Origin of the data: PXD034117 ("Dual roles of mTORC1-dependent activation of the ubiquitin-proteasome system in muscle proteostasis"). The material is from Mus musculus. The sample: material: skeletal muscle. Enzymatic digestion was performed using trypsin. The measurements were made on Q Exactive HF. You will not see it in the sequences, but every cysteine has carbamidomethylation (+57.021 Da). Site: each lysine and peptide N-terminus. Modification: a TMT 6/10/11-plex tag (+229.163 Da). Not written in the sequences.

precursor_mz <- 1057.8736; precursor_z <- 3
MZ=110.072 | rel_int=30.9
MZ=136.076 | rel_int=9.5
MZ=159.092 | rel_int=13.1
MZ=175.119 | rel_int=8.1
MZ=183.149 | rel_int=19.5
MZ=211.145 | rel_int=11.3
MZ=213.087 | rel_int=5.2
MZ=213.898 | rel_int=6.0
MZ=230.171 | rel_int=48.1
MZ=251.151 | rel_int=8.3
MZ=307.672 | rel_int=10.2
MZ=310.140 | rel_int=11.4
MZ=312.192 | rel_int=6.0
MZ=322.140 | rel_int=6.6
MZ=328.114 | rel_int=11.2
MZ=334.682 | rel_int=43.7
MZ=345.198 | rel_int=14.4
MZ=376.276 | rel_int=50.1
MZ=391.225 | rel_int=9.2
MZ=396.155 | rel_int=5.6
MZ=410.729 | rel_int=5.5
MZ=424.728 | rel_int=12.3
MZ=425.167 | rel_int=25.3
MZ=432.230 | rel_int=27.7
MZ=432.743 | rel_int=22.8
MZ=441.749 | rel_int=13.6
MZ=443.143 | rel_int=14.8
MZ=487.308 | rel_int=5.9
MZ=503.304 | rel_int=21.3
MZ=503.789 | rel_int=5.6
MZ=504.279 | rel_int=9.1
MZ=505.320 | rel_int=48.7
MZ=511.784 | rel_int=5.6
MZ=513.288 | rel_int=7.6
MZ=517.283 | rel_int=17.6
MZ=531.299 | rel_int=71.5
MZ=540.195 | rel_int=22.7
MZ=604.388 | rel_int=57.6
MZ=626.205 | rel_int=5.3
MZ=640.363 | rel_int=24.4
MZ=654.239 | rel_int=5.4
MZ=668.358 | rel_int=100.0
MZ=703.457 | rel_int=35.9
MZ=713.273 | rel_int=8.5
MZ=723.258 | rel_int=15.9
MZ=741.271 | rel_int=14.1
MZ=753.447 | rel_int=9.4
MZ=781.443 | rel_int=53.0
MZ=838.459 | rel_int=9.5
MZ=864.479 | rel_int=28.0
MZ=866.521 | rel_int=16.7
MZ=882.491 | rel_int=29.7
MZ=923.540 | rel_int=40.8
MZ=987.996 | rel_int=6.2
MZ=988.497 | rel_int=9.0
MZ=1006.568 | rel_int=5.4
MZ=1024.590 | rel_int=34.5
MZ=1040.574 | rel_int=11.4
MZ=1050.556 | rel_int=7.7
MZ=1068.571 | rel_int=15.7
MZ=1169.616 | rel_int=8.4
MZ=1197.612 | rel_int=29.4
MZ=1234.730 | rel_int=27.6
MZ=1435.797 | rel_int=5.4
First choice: DSVHLTWEPPDDDGGSPLTGYVVEK, high
PTMs: only the fixed ones | Chemical formula: C136[13C]8H217N31[15N]2O47 | Monoisotopic mass: 3170.5814 Da | Intensity explained: 89% | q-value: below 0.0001 | Protein match: Titin (Ttn, A2ASS6) | Species: Mus musculus | Measured neutral mass: 3170.599 Da | Order not fixed by the main ion series: P9-D13, G14-S16, P17-L18
Peak annotations: 668.358 -> b4+, 531.299 -> b3+, 604.388 -> y3+, 781.443 -> b5+, 376.276 -> y1+, 505.320 -> y2+, 230.171 -> whole tag, 334.682 -> b4++, 923.540 -> y6+, 703.457 -> y4+, 1024.590 -> y7+, 110.072 -> immonium H, 882.491 -> b6+, 1197.612 -> b8+, 864.479 -> b6-H2O+, 432.230 -> b2+, 1234.730 -> y9+, 425.167 -> PPDD internal, 640.363 -> a4+, 432.743 -> b6-H2O++, 540.195 -> PPDDD internal, 503.304 -> a3+, 183.149 -> PL-CO internal, 866.521 -> y5+, 1068.571 -> b7+, 443.143 -> PDDD internal, 345.198 -> b1+, 441.749 -> b6++, 159.092 -> immonium W, 1040.574 -> a7+, 310.140 -> PPD internal, 211.145 -> PL internal, 328.114 -> PDD internal, 136.076 -> immonium Y, 753.447 -> a5+, 391.225 -> b5++, 988.497 -> y17++ M+1, 1169.616 -> a8+, 251.151 -> HL internal, 1050.556 -> b7-H2O+, 513.288 -> b3-H2O+, 322.140 -> TGY internal, 987.996 -> y17++, 312.192 -> PLT internal, 487.308 -> y2-H2O+, 503.789 -> y7-H2O++, 1435.797 -> y12+, 213.087 -> PD internal